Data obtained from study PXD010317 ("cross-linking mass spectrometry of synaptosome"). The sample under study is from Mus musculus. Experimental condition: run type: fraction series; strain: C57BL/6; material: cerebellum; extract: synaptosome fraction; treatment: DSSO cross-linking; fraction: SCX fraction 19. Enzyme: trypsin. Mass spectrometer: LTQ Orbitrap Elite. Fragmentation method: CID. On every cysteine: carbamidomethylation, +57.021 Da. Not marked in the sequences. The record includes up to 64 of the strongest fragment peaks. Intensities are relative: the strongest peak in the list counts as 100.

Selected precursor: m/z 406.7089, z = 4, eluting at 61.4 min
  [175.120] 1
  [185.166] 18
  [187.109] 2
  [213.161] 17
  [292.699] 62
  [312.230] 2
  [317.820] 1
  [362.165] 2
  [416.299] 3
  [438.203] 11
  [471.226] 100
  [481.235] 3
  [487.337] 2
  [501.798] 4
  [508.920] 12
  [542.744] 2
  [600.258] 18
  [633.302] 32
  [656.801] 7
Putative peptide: VLVLDDT[+27.9949]NHERER (prob. 75%)
Peaks accounted for: 471.23 y11+++; 185.17 a2+; 600.26 y9++; 213.16 b2+; 508.92 y12+++; 438.20 y10+++; 656.80 y10++; 362.17 y8+++; 312.23 b3+; 542.74 y8++; 175.12 y1+